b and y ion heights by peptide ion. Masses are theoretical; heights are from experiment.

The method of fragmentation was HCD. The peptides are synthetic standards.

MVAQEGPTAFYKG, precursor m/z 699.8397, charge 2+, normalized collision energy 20
204.134 32 y2+
231.116 86 b2+
302.153 34 b3+
367.198 34 y3+
430.212 27 b4+
485.237 2 y9++
514.266 31 y4+
549.267 19 y10++
559.254 44 b5+
584.785 70 y11++
616.276 14 b6+
634.320 12 y12++
662.324 3 b12++
686.351 3 y6+
783.404 32 y7+
814.376 4 b8+
840.425 100 y8+
885.413 16 b9+
969.468 69 y9+
1032.482 18 b10+
1097.526 32 y10+
1168.563 98 y11+
1195.545 23 b11+
1267.632 5 y12+

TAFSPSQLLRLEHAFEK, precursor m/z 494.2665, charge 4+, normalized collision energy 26
147.113 2 y1+
173.092 24 b2+
276.155 1 y2+
316.164 1 y5++
320.160 3 b3+
407.193 1 b4+
423.224 2 y3+
490.940 2 y12+++
494.261 5 y4+
494.268 5 b13+++
515.277 2 y8++
517.947 3 b14+++
523.291 100 y13+++
552.302 28 y14+++
571.819 5 y9++
601.325 7 y15+++
628.362 6 y10++
631.320 2 y5+
692.391 8 y11++
735.907 17 y12++
740.899 1 b13++
760.362 1 y6+
776.418 1 b14++
784.433 64 y13++
827.949 17 y14++
873.446 1 y7+

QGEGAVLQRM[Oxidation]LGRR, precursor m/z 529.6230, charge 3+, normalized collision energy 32
175.119 100 y1+
186.087 31 b2+
315.130 34 b3+
388.242 6 y3+
402.735 5 y6++
466.764 15 y7++
523.306 53 y8++
572.840 51 y9++
608.359 17 y10++
636.870 89 y11++
648.361 7 y5+
701.391 47 y12++
706.875 21 b13++
729.902 93 y13++

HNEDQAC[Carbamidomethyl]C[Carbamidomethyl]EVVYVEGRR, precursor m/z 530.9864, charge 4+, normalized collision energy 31
130.085 2 y3+++
175.119 9 y1+
252.109 7 b2+
308.680 1 y5++
312.622 10 b5++
348.141 9 b6++
381.152 6 b3+
388.242 3 y3+
390.212 8 y6++
422.880 2 y10+++
439.746 20 y7++
476.224 14 y11+++
489.280 35 y8++
496.179 21 b4+
517.284 2 y4+
553.801 45 y9++
624.237 37 b5+
633.817 100 y10++
695.274 26 b6+
713.832 75 y11++
749.350 25 y12++
855.305 3 b7+

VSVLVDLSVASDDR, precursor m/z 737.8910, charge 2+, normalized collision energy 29
175.119 10 y1+
187.108 15 b2+
286.176 30 b3+
290.146 17 y2+
399.260 39 b4+
405.173 4 y3+
492.205 17 y4+
498.329 8 b5+
563.242 32 y5+
613.356 7 b6+
644.841 2 y12++
662.310 23 y6+
726.440 2 b7+
749.342 57 y7+
813.472 2 b8+
862.427 34 y8+
977.453 100 y9+
1076.522 67 y10+
1189.606 32 y11+
1288.674 6 y12+
1375.706 2 y13+

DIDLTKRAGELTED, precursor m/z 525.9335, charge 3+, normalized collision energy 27
134.045 100 y1+
229.118 32 b2+
263.087 12 y2+
344.145 33 b3+
457.229 5 b4+
550.291 13 b10++
558.277 6 b5+
606.833 16 b11++
616.828 5 y11++
657.357 29 b12++
674.341 31 y12++
721.878 52 b13++
1099.574 4 b10+

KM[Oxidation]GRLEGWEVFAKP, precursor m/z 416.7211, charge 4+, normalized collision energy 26
116.071 6 y1+
231.639 11 y4++
244.166 10 y2+
281.173 3 y5++
315.203 13 y3+
325.501 2 b8+++
366.197 1 b6++
368.515 1 b9+++
394.708 3 b7++
462.271 38 y4+
474.240 4 b12+++
487.747 29 b8++
552.269 100 b9++
561.340 7 y5+
588.308 2 y10++
601.803 14 b10++
731.387 1 b6+
974.488 2 b8+
1103.530 1 b9+

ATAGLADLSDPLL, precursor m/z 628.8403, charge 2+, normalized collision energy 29
132.102 94 y1+
173.092 11 b2+
245.186 36 y2+
301.151 15 b4+
342.239 96 y3+
414.235 34 b5+
457.266 23 y4+
485.272 21 b6+
600.299 17 b7+
713.383 21 b8+
915.442 100 b10+
1012.495 33 b11+
1013.551 16 y10+
1125.579 17 b12+

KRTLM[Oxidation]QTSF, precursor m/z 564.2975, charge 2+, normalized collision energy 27
166.086 27 y1+
253.118 51 y2+
285.203 8 b2+
354.166 13 y3+
387.718 9 b6++
438.242 69 b7++
481.758 100 b8++
499.335 11 b4+
646.370 29 b5+
774.429 34 b6+
843.392 3 y7+
875.477 33 b7+
962.509 10 b8+
999.493 7 y8+

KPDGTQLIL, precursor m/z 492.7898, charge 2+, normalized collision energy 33
132.102 22 y1+
226.155 2 b2+
245.186 9 y2+
314.158 4 b6++
499.251 3 b5+
627.310 51 b6+
740.394 100 b7+
853.478 12 b8+

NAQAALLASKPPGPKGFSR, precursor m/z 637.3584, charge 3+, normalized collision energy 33
175.119 17 y1+
186.087 19 b2+
314.146 37 b3+
374.709 3 y7++
385.183 19 b4+
423.235 8 y8++
456.220 9 b5+
466.241 4 y4+
471.761 77 y9++
535.809 17 y10++
569.304 6 b6+
579.325 17 y11++
614.844 40 y12++
671.385 44 y13++
727.928 27 y14++
763.446 28 y15++
798.965 38 y16++
845.463 23 y8+
862.994 15 y17++
942.516 100 y9+
1157.643 6 y11+
1228.680 6 y12+

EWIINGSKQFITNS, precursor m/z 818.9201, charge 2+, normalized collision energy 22
220.093 59 y2+
316.129 50 b2+
321.140 100 y3+
429.213 73 b3+
542.297 34 b4+
602.311 24 b10++
766.399 31 b13++
981.500 24 y9+
1095.543 46 y10+
1203.616 29 b10+
1208.627 36 y11+
1316.700 61 b11+

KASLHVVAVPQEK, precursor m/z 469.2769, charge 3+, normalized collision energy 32
147.113 61 y1+
200.139 10 b2+
269.161 46 b5++
276.155 6 y2+
318.695 19 b6++
368.229 7 b7++
400.255 7 b4+
403.748 16 b8++
453.282 9 b9++
501.267 100 y4+
503.788 8 y9++
537.314 59 b5+
600.335 11 y5+
636.383 10 b6+
639.364 29 y12++
671.372 44 y6+
770.441 31 y7+